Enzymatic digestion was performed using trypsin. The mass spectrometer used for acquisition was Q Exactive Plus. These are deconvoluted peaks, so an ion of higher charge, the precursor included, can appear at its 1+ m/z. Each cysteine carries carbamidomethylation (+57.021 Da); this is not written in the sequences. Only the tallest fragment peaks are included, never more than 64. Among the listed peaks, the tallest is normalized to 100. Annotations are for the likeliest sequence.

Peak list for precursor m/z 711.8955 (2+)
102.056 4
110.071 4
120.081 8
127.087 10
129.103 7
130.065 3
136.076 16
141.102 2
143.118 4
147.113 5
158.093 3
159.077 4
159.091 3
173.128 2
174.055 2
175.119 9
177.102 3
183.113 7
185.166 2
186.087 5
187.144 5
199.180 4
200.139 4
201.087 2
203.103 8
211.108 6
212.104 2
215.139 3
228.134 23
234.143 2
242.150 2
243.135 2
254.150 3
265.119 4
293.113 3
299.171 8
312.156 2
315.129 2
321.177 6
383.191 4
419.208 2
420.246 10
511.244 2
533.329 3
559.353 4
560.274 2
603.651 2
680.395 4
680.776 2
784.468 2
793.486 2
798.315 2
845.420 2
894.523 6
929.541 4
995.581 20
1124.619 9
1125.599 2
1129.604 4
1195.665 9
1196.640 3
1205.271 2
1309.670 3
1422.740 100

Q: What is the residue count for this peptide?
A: It contains 13 residues.

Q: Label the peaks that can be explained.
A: y1+ +K = 147.113; y2+ +S = 234.143; y3+ +S = 321.177; y4+ +V = 420.246; y5+ +I = 533.329; y6+ +F = 680.395; y7+ +L = 793.486; y8+ +T = 894.523; y9+ +T = 995.581; y10+ +E = 1124.619; y11+ +A = 1195.665; b2+ +LN = 228.134; b3+ +A = 299.171; y1-H2O+ = 129.103; b2-NH3+ = 211.108; b5-H2O+ = 511.244; a2+ = 200.139; internal NAE = 315.129; immonium E = 102.056; immonium F = 120.081

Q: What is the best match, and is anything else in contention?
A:
1. LNAETTLFIVSSK | 0.99